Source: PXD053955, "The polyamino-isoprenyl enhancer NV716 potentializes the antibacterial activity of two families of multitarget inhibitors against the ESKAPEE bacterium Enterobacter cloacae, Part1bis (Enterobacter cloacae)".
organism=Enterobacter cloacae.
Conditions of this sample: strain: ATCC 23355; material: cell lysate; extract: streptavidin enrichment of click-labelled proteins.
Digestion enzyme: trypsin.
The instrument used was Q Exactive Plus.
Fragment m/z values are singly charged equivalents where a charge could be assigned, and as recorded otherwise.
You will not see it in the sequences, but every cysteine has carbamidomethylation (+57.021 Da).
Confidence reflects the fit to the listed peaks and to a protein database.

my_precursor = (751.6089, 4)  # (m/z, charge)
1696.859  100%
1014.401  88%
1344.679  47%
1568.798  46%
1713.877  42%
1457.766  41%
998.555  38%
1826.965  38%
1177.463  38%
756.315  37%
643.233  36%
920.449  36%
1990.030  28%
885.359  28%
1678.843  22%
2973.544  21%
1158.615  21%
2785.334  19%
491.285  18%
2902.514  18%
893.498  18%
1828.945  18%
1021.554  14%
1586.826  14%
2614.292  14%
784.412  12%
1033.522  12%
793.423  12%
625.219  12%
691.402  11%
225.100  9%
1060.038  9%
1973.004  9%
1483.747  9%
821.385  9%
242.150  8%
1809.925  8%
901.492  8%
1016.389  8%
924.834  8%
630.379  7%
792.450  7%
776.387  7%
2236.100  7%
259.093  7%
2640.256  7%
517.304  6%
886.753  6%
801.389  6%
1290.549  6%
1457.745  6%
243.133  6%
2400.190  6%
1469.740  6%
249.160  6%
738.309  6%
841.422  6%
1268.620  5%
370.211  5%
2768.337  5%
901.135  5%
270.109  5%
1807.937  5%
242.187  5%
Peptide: SHSDSELEEYLQQLGEHQTTSIGSSLK - very high, 99%
Mods: none
Formula: C126H199N35O50
Monoisotopic mass: 3002.4105 Da
Explained intensity: 69%
Bond coverage: 16 of 26
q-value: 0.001
From protein: 3'(2'),5'-bisphosphate nucleotidase CysQ (cysQ, A0A427KQH5)
Position in protein: 157-183
Protein's organism: Enterobacter cloacae
Precursor neutral mass: 3002.406 Da
Fragment annotation:
1696.859  100% "y(16)-NH3"
1014.401  88% "b(9)"
1344.679  47% "y(13)"
1568.798  46% "y(15)-NH3"
1713.877  42% "y(16)"
1457.766  41% "y(14)"
998.555  38% "none"
1826.965  38% "y(17)"
1177.463  38% "b(10)"
756.315  37% "b(7)"
643.233  36% "b(6)"
920.449  36% "none"
1990.030  28% "y(18)"
885.359  28% "b(8)"
1678.843  22% "none"
2973.544  21% "none"
1158.615  21% "y(11)"
2785.334  19% "none"
491.285  18% "y(5)"
2902.514  18% "none"
893.498  18% "y(9)"
1828.945  18% "none"
1021.554  14% "y(10)"
1586.826  14% "none"
2614.292  14% "none"
784.412  12% "y(15)-H2O²⁺"
1033.522  12% "none"
793.423  12% "y(15)²⁺"
625.219  12% "b(6)-H2O"
691.402  11% "y(7)"
225.100  9% "b(2)"
1060.038  9% "y(19)²⁺"
1973.004  9% "y(18)-NH3"
1483.747  9% "none"
821.385  9% "b(14)-H2O²⁺"
242.150  8% "internal-LQ"
1809.925  8% "y(17)-NH3"
901.492  8% "none"
1016.389  8% "none"
924.834  8% "none"
630.379  7% "none"
792.450  7% "y(8)"
776.387  7% "none"
2236.100  7% "none"
259.093  7% "internal-EE"
2640.256  7% "none"
517.304  6% "none"
886.753  6% "none"
801.389  6% "none"
1290.549  6% "b(11)"
1457.745  6% "none"
243.133  6% "internal-EL"
2400.190  6% "none"
1469.740  6% "none"
249.160  6% "none"
738.309  6% "b(7)-H2O"
841.422  6% "none"
1268.620  5% "none"
370.211  5% "internal-LQQ"
2768.337  5% "none"
901.135  5% "none"
270.109  5% "none"
1807.937  5% "none"
242.187  5% "y(2)-H2O"